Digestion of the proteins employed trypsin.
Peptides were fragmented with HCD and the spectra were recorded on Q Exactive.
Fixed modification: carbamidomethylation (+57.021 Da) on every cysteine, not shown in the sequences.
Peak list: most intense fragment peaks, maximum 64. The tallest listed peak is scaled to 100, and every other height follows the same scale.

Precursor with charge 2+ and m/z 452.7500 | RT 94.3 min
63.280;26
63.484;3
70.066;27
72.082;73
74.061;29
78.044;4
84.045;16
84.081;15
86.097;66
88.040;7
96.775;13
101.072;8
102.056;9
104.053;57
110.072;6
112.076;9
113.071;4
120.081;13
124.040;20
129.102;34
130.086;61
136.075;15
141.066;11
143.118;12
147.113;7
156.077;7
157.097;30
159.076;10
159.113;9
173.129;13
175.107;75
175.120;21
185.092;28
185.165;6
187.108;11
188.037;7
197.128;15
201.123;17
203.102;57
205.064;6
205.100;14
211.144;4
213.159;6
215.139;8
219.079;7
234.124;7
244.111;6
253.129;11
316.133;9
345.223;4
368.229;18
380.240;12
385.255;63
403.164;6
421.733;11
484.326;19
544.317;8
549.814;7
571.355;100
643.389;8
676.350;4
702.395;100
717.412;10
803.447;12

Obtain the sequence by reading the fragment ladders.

With m/z 452.7500 and charge 2+, the precursor has a neutral mass of 903.485 Da.

y series, C-terminal end first, starting from the mass of water plus a proton (19.018):
y1 175.120: +156.102 = R
y3 385.255: +210.135 = a gap consistent with L/I + P
y4 484.326: +99.071 = V
y5 571.355: +87.029 = S
y6 702.395: +131.040 = M
y7 803.447: +101.052 = T
Going from the last y ion to the whole peptide (MH+): 101.05 = T

That gives TTMSV(210.135 Da)R; these steps do not settle the rest.

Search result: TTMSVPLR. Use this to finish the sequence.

210.135: PL, 210.137 by calculation
The peptide's calculated mass is 903.485 Da.

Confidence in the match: 99%
Explained peaks:
mz,ion
70.066,imm(P)
72.082,imm(V)
74.061,a1
86.097,imm(L/I)
104.053,imm(M)
159.113,internal-SV-CO
175.107,a2
175.120,y1
185.092,b2-H2O
187.108,internal-SV
197.128,internal-VP
203.102,b2
211.144,internal-PL
219.079,internal-MS
316.133,b3-H2O
368.229,y3-NH3
385.255,y3
403.164,b4-H2O
484.326,y4
571.355,y5
702.395,y6
803.447,y7